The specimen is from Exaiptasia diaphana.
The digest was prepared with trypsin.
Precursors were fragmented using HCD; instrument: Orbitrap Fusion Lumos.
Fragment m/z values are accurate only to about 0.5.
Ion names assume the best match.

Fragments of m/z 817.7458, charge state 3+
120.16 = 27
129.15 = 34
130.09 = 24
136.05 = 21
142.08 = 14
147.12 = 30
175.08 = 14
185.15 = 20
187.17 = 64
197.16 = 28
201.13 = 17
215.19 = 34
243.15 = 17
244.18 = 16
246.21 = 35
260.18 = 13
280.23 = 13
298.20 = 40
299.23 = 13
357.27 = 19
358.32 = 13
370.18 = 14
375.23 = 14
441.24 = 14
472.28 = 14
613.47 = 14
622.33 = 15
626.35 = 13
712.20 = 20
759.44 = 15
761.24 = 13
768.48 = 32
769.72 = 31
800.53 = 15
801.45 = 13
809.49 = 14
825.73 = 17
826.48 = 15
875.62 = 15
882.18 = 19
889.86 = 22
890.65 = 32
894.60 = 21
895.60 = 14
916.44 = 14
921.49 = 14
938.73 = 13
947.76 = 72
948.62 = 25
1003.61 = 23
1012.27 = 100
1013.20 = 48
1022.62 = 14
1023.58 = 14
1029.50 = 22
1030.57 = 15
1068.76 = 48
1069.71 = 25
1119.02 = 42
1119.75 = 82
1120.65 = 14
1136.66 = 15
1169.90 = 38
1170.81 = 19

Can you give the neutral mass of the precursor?
A neutral mass of 2450.216 Da follows from (m/z − 1.00728) × 3.

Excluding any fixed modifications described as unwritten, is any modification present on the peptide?
Negative.

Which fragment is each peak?
129.15 (y1-H2O); 136.05 (imm. Y); 147.12 (y1); 187.17 (a2); 197.16 (b2-H2O); 215.19 (b2); 246.21 (y2); 298.20 (b3-H2O); 357.27 (y3-H2O); 375.23 (y3); 712.20 (y12(2+)); 889.86 (y15(2+)); 947.76 (y16(2+)); 1012.27 (y17(2+)); 1029.50 (b9); 1030.57 (b9+i); 1068.76 (y18(2+)); 1119.02 (y19(2+)); 1169.90 (y20(2+))

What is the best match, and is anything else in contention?
* ITTLEDQIDSYREEAQALEVK (high, 99%)